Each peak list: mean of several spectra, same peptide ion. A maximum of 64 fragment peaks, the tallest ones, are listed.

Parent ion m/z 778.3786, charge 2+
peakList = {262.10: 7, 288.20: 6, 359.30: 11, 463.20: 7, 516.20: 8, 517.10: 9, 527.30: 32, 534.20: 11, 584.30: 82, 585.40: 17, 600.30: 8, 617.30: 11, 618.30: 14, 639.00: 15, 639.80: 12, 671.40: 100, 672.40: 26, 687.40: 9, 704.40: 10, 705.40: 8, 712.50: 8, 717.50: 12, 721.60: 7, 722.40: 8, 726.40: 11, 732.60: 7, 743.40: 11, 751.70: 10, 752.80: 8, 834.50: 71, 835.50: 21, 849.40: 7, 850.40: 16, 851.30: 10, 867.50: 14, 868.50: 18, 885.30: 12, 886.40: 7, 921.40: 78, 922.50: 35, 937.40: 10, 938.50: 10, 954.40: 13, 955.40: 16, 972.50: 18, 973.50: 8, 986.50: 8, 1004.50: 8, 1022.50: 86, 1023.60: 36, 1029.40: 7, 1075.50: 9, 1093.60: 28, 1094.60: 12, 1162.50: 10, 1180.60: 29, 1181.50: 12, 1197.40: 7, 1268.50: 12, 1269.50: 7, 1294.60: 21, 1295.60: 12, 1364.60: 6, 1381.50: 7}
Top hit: NFNSATSYSGPAAIR, probability 99%
PTMs: none; Formula: C67H102N20O23; Monoisotopic mass: 1554.7427 Da; Matched intensity: 81%; Bond coverage: 13 of 14; Source protein: Cellulose biosynthesis protein BcsG (bcsG, P37659); Location: 270-284; Organism: Escherichia coli; Order not shown by the fragments: P11-A12
What each peak is:
262.10,b2
288.20,y2
359.30,y3
463.20,b4
516.20,b5-H2O
517.10,b5-NH3
527.30,y5
534.20,b5
584.30,y6
585.40,y6 13C
617.30,b6-H2O
618.30,b6-NH3
671.40,y7
672.40,y7 13C
712.50,y14-H2O(2+)
721.60,y14(2+)
722.40,b7
834.50,y8
835.50,y8 13C
885.30,b8
886.40,b8 13C
921.40,y9
922.50,y9 13C
954.40,b9-H2O
955.40,b9-NH3
972.50,b9
973.50,b9 13C
1004.50,y10-H2O
1022.50,y10
1023.60,y10 13C
1029.40,b10
1075.50,y11-H2O
1093.60,y11
1094.60,y11 13C
1180.60,y12
1181.50,y12 13C
1197.40,b12
1268.50,b13
1269.50,b13 13C
1294.60,y13
1295.60,y13 13C
1364.60,b14-NH3
1381.50,b14

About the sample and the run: Biological source: Escherichia coli. Note that fragmentation was by CID. Fragments were measured at unit resolution, so match them within 0.5 m/z.